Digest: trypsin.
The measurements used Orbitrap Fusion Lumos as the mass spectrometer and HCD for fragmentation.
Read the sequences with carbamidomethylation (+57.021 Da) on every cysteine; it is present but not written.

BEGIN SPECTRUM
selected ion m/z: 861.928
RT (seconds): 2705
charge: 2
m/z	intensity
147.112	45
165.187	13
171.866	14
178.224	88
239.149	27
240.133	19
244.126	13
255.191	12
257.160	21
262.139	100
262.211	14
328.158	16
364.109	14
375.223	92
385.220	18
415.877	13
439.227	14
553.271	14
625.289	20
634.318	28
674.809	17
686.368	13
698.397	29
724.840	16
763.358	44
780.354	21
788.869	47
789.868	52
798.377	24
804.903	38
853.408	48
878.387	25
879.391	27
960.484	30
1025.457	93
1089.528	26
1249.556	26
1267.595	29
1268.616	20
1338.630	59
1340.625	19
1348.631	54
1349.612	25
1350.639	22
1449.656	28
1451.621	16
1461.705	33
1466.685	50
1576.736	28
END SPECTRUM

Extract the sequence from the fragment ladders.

The precursor ion at m/z 861.928 carries charge 2+, so its neutral mass is 1721.841 Da.

y series | from C-terminus | start H2O + H+ (19.018):
y1 147.112: +128.094 = K
y2 262.139: +115.027 = D
y3 375.223: +113.084 = L/I
y5 634.318: +259.095 = a gap, perhaps C(+57.02) + V, or M + Q
y6 763.358: +129.040 = E
y7 878.387: +115.029 = D
y8 1025.457: +147.070 = F
y? 1267.595: +242.138 = a gap, perhaps E + L/I, or K + N
y? 1338.630: +71.035 = A
y? 1466.685: +128.055 = Q
From: last y ion; to: whole peptide (MH+); difference: 256.16 = a gap, perhaps K + Q

Series: b; read from: N-terminus; start: a proton (1.007):
b2 257.160: +256.153 = a gap, perhaps K + Q
b3 385.220: +128.060 = Q
b? 698.397: +313.177 = residues not identified by this step
b? 960.484: +262.087 = a gap, perhaps D + F, or M + M
b? 1089.528: +129.044 = E
b? 1249.556: +160.028 = C(+57.02)
b? 1348.631: +99.075 = V
b? 1461.705: +113.074 = L/I
b? 1576.736: +115.031 = D
(MH+ - H2O) less the final b ion: 128.10 = K

Reading, N- to C-terminus: <256.153>QA<242.138>FDECVLDK (unresolved stretches are given as masses). L stands for leucine or isoleucine, which have the same mass.

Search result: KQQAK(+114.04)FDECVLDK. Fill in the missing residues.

256.153: KQ, 256.154 by calculation
242.138: K(+114.04), 242.138 by calculation
Calculated mass 1721.841 Da; observed 1721.841 Da.

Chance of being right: 0.99
Assignments:
y2: 262.139
y8: 1025.457
y3: 375.223
y10: 1338.630
b10: 1348.631
y11: 1466.685
precursor-NH3^2: 853.408
b12^2: 788.869
y1: 147.112
y6: 763.358
b11: 1461.705
b7: 960.484
y9: 1267.595
b5: 698.397
b12: 1576.736
y5: 634.318
y11-NH3: 1449.656
b2-H2O: 239.149
y7 13C: 879.391
b9: 1249.556
b8: 1089.528
y7: 878.387
b2: 257.160
b12-NH3^2: 780.354
b9^2: 625.289
b2-NH3: 240.133
b3: 385.220
b10^2: 674.809
internal QQA: 328.158
y11-H2O^2: 724.840
b4-NH3: 439.227
y2-H2O: 244.126